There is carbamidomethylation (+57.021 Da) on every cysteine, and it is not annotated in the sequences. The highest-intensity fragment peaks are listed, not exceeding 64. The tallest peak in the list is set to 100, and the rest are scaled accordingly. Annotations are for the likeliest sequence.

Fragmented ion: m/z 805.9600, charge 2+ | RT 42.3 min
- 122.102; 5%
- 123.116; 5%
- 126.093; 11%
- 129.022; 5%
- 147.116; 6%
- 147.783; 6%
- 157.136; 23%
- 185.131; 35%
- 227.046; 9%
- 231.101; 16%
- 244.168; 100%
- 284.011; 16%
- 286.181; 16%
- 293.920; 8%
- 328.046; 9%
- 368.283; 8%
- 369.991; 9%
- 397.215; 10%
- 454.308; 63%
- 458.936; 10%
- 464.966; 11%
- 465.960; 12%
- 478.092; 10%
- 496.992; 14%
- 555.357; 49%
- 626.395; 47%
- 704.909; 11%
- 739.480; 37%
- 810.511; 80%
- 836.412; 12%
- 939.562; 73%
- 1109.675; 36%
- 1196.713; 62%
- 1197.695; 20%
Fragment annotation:
- Imm-K(ac)-17, 126.093
- y1, 147.116
- a2, 157.136
- b2, 185.131
- internal TE, 231.101
- y2, 244.168
- b3, 286.181
- b4-18, 397.215
- y4, 454.308
- y5, 555.357
- y6, 626.395
- y7, 739.480
- y8, 810.511
- y9, 939.562
- y10, 1109.675
- y11, 1196.713
Best hit: ALTESK[Acetyl]EALATPLPK
Reliability: 0.99
Other possibilities: none
Modified residues: acetylation on K6
Explained intensity: 79%
Bonds covered: 12 of 14
Observed mass: 1609.905 Da
Residues the ladder does not order: A1-L2, P12-L13

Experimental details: The biological source of the sample is Homo sapiens. The peptides come from proteins digested with trypsin. Ions fragmented via HCD.